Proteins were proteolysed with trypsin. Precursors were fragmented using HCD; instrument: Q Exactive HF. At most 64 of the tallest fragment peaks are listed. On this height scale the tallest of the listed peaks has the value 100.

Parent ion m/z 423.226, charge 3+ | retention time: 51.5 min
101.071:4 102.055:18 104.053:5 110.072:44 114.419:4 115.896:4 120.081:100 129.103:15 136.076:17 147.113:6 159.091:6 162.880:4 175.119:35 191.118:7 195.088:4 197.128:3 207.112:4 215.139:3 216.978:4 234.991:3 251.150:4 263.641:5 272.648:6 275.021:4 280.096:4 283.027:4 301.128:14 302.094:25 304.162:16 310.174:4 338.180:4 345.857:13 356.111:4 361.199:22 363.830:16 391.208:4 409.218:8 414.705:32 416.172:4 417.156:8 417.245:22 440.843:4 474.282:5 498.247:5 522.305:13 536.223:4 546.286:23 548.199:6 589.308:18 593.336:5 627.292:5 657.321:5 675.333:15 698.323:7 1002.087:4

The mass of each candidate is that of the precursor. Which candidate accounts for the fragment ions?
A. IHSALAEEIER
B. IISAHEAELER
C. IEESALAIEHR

A = IHSALAEEIER. Matched b and y fragment ions: 10 for A, 5 for B and 1 for C.

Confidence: confident
Peak labels: 175.119 (y1+), 304.162 (y2+), 417.245 (y3+), 546.286 (y4+), 675.333 (y5+), 251.150 (b2+), 338.180 (b3+), 409.218 (b4+), 522.305 (b5+), 593.336 (b6+), 657.321 (y5-H2O+), 391.208 (b4-H2O+), 102.055 (imm(E)), 110.072 (imm(H))